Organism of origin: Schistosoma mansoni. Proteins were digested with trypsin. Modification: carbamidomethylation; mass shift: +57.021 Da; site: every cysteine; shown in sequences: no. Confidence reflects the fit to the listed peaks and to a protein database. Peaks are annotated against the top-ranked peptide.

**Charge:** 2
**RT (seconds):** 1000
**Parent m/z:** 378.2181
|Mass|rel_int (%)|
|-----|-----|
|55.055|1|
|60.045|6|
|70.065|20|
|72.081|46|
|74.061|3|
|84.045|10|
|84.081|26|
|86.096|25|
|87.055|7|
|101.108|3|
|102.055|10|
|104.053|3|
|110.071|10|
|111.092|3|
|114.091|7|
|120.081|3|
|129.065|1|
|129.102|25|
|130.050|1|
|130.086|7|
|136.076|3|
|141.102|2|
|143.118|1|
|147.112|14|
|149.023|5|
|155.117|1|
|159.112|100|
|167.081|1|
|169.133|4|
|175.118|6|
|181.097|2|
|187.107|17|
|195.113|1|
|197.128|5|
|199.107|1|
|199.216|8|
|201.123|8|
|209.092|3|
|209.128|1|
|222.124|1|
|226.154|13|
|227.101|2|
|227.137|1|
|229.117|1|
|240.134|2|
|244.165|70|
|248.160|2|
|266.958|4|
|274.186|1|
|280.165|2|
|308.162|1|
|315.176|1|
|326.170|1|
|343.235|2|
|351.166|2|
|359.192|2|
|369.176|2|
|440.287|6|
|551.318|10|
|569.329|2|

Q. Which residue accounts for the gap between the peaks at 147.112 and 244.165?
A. A difference of 97.053 is observed; it matches proline (P), residue mass 97.053.

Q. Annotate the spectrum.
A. a2 at 159.112; y2 at 244.165; imm. V at 72.081; imm. K-NH3 at 84.081; y1-H2O at 129.102; imm. P at 70.065; b2 at 187.107; y1 at 147.112; y2-H2O at 226.154; imm. E-H2O at 84.045; y5-H2O at 551.318; imm. E at 102.055; internal-VE-CO at 201.123; y1-NH3 at 130.086; a1 at 60.045; y4 at 440.287; internal-PV at 197.128; internal-PV-CO at 169.133; internal-EP-H2O at 209.092; imm. K at 101.108; y5 at 569.329; y3 at 343.235; internal-EP at 227.101; internal-EP-CO at 199.107; internal-VE at 229.117; y2-NH3 at 227.137; internal-VEP at 326.170; internal-VEP-H2O at 308.162

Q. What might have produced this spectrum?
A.
* SVEPVPK - 0.98